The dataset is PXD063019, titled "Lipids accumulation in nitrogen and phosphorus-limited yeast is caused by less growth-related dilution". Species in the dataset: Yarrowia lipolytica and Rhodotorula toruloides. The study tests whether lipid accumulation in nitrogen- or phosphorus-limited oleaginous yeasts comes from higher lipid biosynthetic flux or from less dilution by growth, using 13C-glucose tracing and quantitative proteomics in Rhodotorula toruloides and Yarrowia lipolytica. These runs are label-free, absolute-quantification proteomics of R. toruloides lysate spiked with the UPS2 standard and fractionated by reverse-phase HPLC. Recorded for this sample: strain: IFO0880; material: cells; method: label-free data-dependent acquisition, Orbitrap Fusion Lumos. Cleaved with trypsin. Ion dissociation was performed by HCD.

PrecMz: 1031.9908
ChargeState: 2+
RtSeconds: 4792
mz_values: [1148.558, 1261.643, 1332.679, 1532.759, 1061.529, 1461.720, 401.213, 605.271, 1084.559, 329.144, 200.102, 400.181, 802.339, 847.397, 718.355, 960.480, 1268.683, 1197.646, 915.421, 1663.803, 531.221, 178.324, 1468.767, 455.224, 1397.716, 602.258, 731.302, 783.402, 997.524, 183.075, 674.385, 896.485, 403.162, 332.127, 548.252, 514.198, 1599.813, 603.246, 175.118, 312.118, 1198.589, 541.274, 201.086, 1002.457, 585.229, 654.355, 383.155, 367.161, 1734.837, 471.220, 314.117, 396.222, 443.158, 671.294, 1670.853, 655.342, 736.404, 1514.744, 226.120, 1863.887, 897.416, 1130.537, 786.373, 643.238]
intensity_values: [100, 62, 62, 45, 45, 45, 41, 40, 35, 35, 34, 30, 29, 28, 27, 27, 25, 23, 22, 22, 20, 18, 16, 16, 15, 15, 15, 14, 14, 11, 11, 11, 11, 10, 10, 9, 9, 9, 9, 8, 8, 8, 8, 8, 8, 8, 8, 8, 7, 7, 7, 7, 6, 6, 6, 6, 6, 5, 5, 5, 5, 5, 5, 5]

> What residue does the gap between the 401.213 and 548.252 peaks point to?
The observed gap, 147.039, agrees with the residue mass of methionine (M) with oxidation, 147.035.

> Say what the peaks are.
- 175.118: y1
- 401.213: y3
- 548.252: y4
- 605.271: y5
- 718.355: y6
- 847.397: y7
- 960.480: y8
- 1061.529: y9
- 1148.558: y10
- 1261.643: y11
- 1332.679: y12
- 1461.720: y13
- 1532.759: y14
- 1663.803: y15
- 1734.837: y16
- 1863.887: y17
- 200.102: b2
- 329.144: b3
- 400.181: b4
- 531.221: b5
- 602.258: b6
- 731.302: b7
- 802.339: b8
- 915.421: b9
- 1002.457: b10
- 541.274: y5-CH4SO
- 654.355: y6-CH4SO
- 783.402: y7-CH4SO
- 896.485: y8-CH4SO
- 997.524: y9-CH4SO
- 1084.559: y10-CH4SO
- 1197.646: y11-CH4SO
- 1268.683: y12-CH4SO
- 1397.716: y13-CH4SO
- 1468.767: y14-CH4SO
- 1514.744: y14-H2O
- 183.075: b2-NH3
- 312.118: b3-NH3
- 383.155: b4-NH3
- 514.198: b5-NH3
- 585.229: b6-NH3
- 897.416: b9-H2O
- 201.086: internal-EA
- 314.117: internal-EAM-H2O
- 332.127: internal-EAM
- 403.162: internal-EAMA

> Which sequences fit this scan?
AQEAMAEALSTLELGM(+15.99)PER
Posterior probability: 99%
Other candidates: none found

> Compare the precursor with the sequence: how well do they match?
The calculated value is m/z 1031.9928, and the resulting error is -2.0 ppm.

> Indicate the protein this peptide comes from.
Tryptophan--tRNA ligase, cytoplasmic (RHTO0S_10e04874g, A0A061BDP6, Rhodotorula toruloides), residues 78 to 96; number of other genes with the same peptide: 2.

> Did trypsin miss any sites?
No, none.